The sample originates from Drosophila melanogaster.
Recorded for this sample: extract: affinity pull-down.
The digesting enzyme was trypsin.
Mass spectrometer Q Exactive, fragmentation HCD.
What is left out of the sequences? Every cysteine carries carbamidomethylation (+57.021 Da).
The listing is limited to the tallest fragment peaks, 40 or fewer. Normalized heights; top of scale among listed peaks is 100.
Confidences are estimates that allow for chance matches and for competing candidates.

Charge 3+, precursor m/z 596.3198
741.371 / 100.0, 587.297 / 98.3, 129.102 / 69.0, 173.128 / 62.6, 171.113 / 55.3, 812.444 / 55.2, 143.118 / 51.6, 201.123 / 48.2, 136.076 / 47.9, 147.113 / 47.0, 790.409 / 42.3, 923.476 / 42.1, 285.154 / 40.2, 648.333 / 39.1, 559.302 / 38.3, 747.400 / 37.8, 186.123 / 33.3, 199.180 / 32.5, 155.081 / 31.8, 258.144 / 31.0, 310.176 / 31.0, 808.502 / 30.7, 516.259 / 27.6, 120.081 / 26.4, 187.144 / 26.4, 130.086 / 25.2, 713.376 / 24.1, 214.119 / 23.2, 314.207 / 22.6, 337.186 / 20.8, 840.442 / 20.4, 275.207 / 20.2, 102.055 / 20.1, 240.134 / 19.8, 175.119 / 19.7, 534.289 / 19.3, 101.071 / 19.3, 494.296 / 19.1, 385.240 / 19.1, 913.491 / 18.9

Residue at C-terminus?
Lysine (K).

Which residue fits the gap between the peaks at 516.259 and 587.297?
The gap equals 71.038 and corresponds to alanine (A), which has a residue mass of 71.037.

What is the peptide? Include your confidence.
RVEMAPGVTVVNSTAQK, very high

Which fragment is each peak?
Imm-Q 101.071; Imm-E 102.055; b2-NH3(2+) 120.081; y1-H2O 129.102; y1-NH3 130.086; y1 147.113; y2-NH3 258.144; b4 516.259; y5 534.289; a5 559.302; b5 587.297; y6 648.333; a7 713.376; b7 741.371; y7 747.400; a8 812.444; b8 840.442; b9-H2O 923.476

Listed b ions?
b4, b5, b7 and b8.

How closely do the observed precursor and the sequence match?
We calculate m/z 596.3208, so the error is -1.8 ppm.

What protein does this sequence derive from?
Large ribosomal subunit protein uL6 (RpL9, P50882), residues 123 to 139.